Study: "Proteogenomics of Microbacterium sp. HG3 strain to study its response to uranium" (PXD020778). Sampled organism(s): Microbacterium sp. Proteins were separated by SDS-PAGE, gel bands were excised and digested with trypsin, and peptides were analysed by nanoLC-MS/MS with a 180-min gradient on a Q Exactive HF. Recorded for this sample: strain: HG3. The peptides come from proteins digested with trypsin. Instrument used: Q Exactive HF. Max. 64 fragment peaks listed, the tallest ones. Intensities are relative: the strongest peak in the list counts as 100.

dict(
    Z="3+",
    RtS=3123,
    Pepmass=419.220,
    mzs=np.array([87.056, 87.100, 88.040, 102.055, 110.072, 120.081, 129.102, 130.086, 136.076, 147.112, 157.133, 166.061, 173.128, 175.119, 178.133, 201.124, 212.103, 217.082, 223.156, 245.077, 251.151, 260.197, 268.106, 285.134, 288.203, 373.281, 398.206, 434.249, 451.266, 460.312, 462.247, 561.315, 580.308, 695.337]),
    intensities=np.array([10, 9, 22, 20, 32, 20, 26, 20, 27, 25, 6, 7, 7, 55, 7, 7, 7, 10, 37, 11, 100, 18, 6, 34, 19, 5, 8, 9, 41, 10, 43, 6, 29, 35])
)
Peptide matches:
  HLPGGVDEYLR: near certain
Mods: none
Chemical formula: C56H86N16O17
Monoisotopic mass: 1254.6357 Da
Intensity explained: 69%
Bond coverage: 7 of 10
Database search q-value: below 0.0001
Residues the ladder does not order: H1-L2, P3-G5
Annotated peaks:
ion	m/z
imm D	88.04
imm E	102.06
imm H	110.07
imm Y	136.08
y1+	175.12
internal PGG	212.10
internal DE-CO	217.08
a2+	223.16
internal DE	245.08
b2+	251.15
y2+	288.20
a5+	434.25
y3+	451.27
b5+	462.25
b6+	561.32
y4+	580.31
y5+	695.34